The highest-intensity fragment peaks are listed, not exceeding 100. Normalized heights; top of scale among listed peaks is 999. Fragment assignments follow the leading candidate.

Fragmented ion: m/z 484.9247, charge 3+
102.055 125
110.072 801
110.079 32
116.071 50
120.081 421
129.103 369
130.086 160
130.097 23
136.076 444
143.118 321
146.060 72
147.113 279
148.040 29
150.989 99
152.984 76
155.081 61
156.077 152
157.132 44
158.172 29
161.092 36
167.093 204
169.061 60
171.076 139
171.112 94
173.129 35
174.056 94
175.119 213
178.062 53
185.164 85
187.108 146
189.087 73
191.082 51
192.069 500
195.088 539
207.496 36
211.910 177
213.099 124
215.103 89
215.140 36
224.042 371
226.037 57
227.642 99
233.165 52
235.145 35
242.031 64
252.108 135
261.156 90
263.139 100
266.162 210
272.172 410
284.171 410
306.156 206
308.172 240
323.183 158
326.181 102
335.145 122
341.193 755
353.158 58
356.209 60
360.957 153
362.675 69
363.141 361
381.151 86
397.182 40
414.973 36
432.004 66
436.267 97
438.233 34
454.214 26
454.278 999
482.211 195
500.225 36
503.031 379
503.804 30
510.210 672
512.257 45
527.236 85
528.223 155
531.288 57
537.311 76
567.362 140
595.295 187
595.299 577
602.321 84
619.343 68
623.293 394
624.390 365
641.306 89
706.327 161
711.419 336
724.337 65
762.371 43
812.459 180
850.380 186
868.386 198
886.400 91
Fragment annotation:
y1 147.113
y2 284.171
y3 341.193
y4 454.278
y4(2+) 227.642
y5 567.362
y6 624.390
y7 711.419
y7(2+) 356.209
y8 812.459
b4 381.151
b4(2+) 191.082
b5 528.223
b6 641.306
b9 886.400
y1-H2O 129.103
y1-NH3 130.086
y2-H2O 266.162
y3-H2O 323.183
y4-H2O 436.267
b2-H2O 169.061
b4-H2O 363.141
b5-H2O 510.210
b6-H2O 623.293
b7-H2O 724.337
b7-H2O(2+) 362.675
b9-H2O 868.386
a1 102.055
a4 353.158
a5 500.225
int GI-CO 143.118
int TS-CO 161.092
int GH-CO 167.093
int TS-H2O 171.076
int GI 171.112
int TS 189.087
int GH 195.088
int IT 215.140
int GGH 252.108
int IGH 308.172
Imm-H 110.072
Imm-F 120.081
Proposed peptides: {"EGGHFITSGIIGHK": 0.99}
Mods: none | Precursor error: +0.1 ppm | Share of listed intensity explained: 60% | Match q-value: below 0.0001 | Source protein: Ribosomal protein L11 methyltransferase (prmA, P54460) | Location: 267-280 | Stretches of unproven order: E1-H4

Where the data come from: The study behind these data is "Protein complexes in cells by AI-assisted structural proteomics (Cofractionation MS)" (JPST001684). The sample comes from Bacillus subtilis subsp. subtilis str. 168. Recorded for this sample: strain: 168. Cleaved with trypsin. Instrument | Q Exactive.